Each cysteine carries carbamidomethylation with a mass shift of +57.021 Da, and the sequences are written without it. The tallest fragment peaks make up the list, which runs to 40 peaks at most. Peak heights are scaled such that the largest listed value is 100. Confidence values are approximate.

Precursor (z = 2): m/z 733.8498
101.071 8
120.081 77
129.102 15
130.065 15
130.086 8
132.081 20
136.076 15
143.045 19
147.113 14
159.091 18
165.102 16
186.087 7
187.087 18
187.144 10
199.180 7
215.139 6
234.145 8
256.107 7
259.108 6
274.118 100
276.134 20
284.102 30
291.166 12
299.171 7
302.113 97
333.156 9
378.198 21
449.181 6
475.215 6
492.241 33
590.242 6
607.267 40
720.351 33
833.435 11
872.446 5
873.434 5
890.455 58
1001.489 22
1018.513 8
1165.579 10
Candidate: DWFQGLIDNSGSK
Posterior probability: 99%
Other contenders: none
Modifications: none
Share of listed intensity explained: 83%
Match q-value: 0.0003
Residues whose order the peaks leave open: D1-W2
Peak assignments: 147.113 y1 | 234.145 y2 | 291.166 y3 | 378.198 y4 | 492.241 y5 | 607.267 y6 | 720.351 y7 | 833.435 y8 | 890.455 y9 | 1018.513 y10 | 1165.579 y11 | 302.113 b2 | 449.181 b3 | 129.102 y1-18 | 130.086 y1-17 | 475.215 y5-17 | 590.242 y6-17 | 872.446 y9-18 | 873.434 y9-17 | 1001.489 y10-17 | 284.102 b2-18 | 274.118 a2 | 186.087 internal QG | 276.134 internal FQ | 299.171 internal QGL | 333.156 internal FQG | 101.071 imm(Q) | 120.081 imm(F) | 159.091 imm(W)

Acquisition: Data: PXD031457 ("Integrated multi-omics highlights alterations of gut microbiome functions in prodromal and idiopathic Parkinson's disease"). Multi-omics study (metagenomics, metatranscriptomics, metabolomics and metaproteomics) of fecal microbiomes from people with Parkinson's disease, people with idiopathic REM sleep behaviour disorder (a prodrome of Parkinson's disease) and healthy controls. These runs are label-free metaproteomics of stool samples, aimed at functional differences of the gut microbiome between the groups. The sample: organism: human gut metagenome; material: feces. Protein digestion was performed with trypsin. Acquisition was done on Q Exactive HF.